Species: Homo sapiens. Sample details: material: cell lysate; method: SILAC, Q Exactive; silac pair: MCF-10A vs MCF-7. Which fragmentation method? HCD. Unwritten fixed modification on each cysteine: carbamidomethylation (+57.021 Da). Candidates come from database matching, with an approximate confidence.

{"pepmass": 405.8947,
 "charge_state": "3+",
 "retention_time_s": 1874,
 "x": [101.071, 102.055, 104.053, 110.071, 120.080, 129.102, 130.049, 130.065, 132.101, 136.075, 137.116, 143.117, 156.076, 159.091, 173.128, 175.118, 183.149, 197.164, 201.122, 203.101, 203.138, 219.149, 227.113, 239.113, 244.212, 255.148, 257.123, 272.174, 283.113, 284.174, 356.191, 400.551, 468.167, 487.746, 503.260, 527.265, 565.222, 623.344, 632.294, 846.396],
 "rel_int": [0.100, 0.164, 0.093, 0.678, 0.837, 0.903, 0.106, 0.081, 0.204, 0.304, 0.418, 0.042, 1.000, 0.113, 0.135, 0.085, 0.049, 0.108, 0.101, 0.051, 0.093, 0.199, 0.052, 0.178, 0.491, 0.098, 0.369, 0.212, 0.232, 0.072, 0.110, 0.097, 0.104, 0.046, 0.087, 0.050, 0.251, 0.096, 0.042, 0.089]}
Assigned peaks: 102.055 = imm. E, 110.071 = imm. H, 120.080 = imm. F, 156.076 = y1, 173.128 = internal-VT-28, 201.122 = internal-VT, 239.113 = y2-18, 257.123 = y2, 284.174 = b5-17^2, 356.191 = y3, 487.746 = y8^2, 503.260 = y4, 632.294 = y5, 846.396 = y7
Leading candidate: KIKVDEFVTH (confidence 99%)
Mods: none; Elemental formula: C56H90N14O16; Precursor mass error: -3.0 ppm; Intensity explained: 46%; Backbone bonds with an ion: 7 of 9; Organism: Homo sapiens; Neutral mass: 1214.662 Da; Order taken from the database: K1-I2, V4-D5